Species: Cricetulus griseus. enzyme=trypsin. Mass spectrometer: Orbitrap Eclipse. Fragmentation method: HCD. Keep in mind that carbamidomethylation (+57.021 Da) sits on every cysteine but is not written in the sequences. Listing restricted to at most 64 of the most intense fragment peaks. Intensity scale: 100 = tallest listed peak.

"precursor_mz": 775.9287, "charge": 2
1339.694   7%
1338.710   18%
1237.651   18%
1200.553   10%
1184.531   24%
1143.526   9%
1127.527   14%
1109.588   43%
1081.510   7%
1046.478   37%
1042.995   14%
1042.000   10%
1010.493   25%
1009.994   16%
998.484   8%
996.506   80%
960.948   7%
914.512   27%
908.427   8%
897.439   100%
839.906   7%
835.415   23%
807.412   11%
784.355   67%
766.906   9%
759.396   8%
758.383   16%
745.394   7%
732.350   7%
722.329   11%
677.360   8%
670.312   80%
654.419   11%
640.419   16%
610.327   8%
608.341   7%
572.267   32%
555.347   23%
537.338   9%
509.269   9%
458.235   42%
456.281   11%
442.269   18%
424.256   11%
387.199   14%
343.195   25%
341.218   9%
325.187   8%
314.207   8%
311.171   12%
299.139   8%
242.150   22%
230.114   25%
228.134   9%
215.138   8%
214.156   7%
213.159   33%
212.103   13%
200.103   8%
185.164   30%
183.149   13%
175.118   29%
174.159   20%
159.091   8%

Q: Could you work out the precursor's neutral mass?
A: M = (m/z − 1.00728) × 2 = 1549.843 Da.

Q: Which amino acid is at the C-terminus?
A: Arginine, R.

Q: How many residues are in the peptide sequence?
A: Residue count: 14.

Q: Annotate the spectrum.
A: {"175.118": "y1", "387.199": "y3", "458.235": "y4", "670.312": "y6", "784.355": "y7", "897.439": "y8", "996.506": "y9", "1109.588": "y10", "1237.651": "y11", "1338.710": "y12", "213.159": "b2", "314.207": "b3", "442.269": "b4", "555.347": "b5", "654.419": "b6", "610.327": "y11-H2O++", "424.256": "b4-H2O", "537.338": "b5-H2O", "185.164": "a2", "212.103": "internal-NP", "214.156": "internal-QL-CO", "215.138": "internal-LT", "228.134": "internal-LN", "230.114": "internal-TQ", "242.150": "internal-QL", "325.187": "internal-LNP", "341.218": "internal-QLV", "343.195": "internal-LTQ", "456.281": "internal-LTQL"}

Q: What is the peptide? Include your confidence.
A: {"VLTQLVLNPDAPDR": "high"}

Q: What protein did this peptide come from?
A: RNA polymerase II subunit A C-terminal domain phosphatase (A0A8C2MS52), residues 649 to 662 (shared; other genes: 1).